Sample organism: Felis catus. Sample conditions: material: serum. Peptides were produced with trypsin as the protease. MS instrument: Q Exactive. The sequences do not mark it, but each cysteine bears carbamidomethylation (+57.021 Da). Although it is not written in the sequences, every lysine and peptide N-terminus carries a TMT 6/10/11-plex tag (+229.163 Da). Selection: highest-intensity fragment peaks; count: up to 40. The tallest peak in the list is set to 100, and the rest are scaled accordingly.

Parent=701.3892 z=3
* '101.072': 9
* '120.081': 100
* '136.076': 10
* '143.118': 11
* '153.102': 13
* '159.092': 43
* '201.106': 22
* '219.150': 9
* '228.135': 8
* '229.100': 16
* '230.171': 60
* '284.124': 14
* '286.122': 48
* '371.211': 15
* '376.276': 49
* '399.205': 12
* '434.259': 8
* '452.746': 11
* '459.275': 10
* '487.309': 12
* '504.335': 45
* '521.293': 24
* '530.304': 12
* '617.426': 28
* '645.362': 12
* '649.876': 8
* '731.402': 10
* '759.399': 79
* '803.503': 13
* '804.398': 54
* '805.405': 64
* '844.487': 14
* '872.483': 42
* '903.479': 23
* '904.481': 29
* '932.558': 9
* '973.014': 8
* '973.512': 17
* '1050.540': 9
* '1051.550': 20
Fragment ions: none
Ranked matches: unidentified
Measured neutral mass: 2101.146 Da